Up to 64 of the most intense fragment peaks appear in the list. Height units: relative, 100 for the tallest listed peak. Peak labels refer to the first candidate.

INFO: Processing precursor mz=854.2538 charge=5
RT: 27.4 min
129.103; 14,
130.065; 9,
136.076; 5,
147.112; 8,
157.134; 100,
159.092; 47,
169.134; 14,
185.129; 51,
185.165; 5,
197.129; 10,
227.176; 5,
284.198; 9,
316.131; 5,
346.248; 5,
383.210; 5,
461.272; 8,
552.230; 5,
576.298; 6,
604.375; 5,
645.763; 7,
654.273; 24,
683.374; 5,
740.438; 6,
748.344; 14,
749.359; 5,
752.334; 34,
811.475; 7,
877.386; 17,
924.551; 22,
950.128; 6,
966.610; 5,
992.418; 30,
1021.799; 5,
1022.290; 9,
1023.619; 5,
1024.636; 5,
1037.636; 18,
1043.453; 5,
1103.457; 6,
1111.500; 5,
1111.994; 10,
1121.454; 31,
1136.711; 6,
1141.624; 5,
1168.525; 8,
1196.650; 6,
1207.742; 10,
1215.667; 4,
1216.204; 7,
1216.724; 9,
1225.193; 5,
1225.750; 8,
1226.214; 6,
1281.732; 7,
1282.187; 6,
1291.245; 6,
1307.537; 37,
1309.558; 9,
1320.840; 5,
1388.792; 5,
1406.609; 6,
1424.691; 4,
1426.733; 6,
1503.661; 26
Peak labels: 147.112 (y1+), 346.248 (y3+), 461.272 (y4+), 576.298 (y5+), 748.344 (y7+), 877.386 (y8+), 992.418 (y9+), 1121.454 (y10+), 1307.537 (y11+), 654.273 (y11++), 1406.609 (y12+), 1503.661 (y13+), 752.334 (y13++), 1111.500 (y19++), 1424.691 (y24++), 950.128 (y24+++), 185.129 (b2+), 284.198 (b3+), 683.374 (b7+), 811.475 (b8+), 924.551 (b9+), 1037.636 (b10+), 1207.742 (b12+), 604.375 (b12++), 129.103 (y1-H2O+), 1103.457 (y10-H2O+), 552.230 (y10-H2O++), 645.763 (y11-NH3++), 157.134 (a2+), 169.134 (PV-CO internal), 197.129 (PV internal), 227.176 (LI internal), 316.131 (WE internal), 383.210 (PVW internal), 136.076 (Imm-Y), 159.092 (Imm-W), 1111.994 (y19++ isotope)
Match: AIVDGNLKLILGLVWTLILHYSISMPVWEDEGDDDAKK [99%]
Mods: none
Molecular formula: C196H308N46O58S
Share of listed intensity explained: 79%
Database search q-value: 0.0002
Observed mass: 4266.233 Da
Order not fixed by the main ion series: A1-I2, D4-L7, L11-G12, L13-V14, W15-L19, H20-M25, G32-D33, A36-K37

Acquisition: Sample conditions: strain: H9c2. Proteins were subjected to digestion with trypsin. For these spectra the fragmentation method was HCD.